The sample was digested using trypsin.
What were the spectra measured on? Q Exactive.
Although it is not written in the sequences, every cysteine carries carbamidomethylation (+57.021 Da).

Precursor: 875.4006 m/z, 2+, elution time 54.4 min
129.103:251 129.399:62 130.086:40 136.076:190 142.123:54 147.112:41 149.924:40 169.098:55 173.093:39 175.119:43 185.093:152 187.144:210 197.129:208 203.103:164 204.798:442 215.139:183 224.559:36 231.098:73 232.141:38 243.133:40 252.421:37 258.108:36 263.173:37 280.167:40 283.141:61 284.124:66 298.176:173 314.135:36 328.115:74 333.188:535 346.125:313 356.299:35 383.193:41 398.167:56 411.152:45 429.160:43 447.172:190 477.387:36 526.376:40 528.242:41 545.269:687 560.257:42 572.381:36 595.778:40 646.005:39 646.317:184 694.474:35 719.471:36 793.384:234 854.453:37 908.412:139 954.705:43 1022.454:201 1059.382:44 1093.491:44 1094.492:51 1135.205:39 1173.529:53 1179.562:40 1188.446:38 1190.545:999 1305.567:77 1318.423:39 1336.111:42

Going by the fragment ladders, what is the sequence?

A precursor at m/z 875.4006 with charge 2+ means a neutral mass of 1748.787 Da.

y series, C-terminal end first, starting from the mass of water plus a proton (19.018):
y1 175.119: +156.101 = R
y2 232.141: +57.022 = G
y3 333.188: +101.047 = T
y5 545.269: +212.081 = a gap that could be D + P
y6 646.317: +101.048 = T
y7 793.384: +147.067 = F
y8 908.412: +115.028 = D
y9 1022.454: +114.042 = N
y10 1093.491: +71.037 = A
y11 1190.545: +97.054 = P
y12 1305.567: +115.022 = D
Beyond the last y ion, up to the whole peptide (MH+): 444.23 = residues left unassigned

Beginning at a proton (1.007), read the b ions from the N-terminus:
b2 215.139: +214.132 = a gap that could be L/I + T
b ion 560.257: +345.118 = residues left unassigned

Given the precursor mass, the b ion at 215.139 and the y ion at 1305.567 break bonds that are 230.10 apart: a gap that could be E + T, or M + V

The steps fix [214.132 Da][230.10 Da]DPANDFT[212.081 Da]TGR, where a mass stands for residues that they leave open.

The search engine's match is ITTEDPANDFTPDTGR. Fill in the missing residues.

The gap of 214.132 is IT, calculated 214.132.
The gap of 230.10 is TE, calculated 230.090.
The gap of 212.081 is PD, calculated 212.080.
Its calculated mass is 1748.785 Da, and the precursor gives 1748.787.

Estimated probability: 99%
Fragment matches: 175.12 = y1 | 232.14 = y2 | 333.19 = y3 | 545.27 = y5 | 646.32 = y6 | 793.38 = y7 | 908.41 = y8 | 1022.45 = y9 | 1093.49 = y10 | 1190.55 = y11 | 595.78 = y11^2+ | 1305.57 = y12 | 215.14 = b2 | 560.26 = b5 | 528.24 = y5-NH3 | 1173.53 = y11-NH3 | 197.13 = b2-H2O | 298.18 = b3-H2O | 187.14 = a2 | 169.10 = int PA | 185.09 = int TT-H2O | 203.10 = int TT | 231.10 = int TE | 283.14 = int PAN | 284.12 = int DPA | 314.14 = int TPD | 328.12 = int TED-H2O | 346.13 = int TED | 398.17 = int DPAN | 447.17 = int TTED | 1094.49 = y10 isotope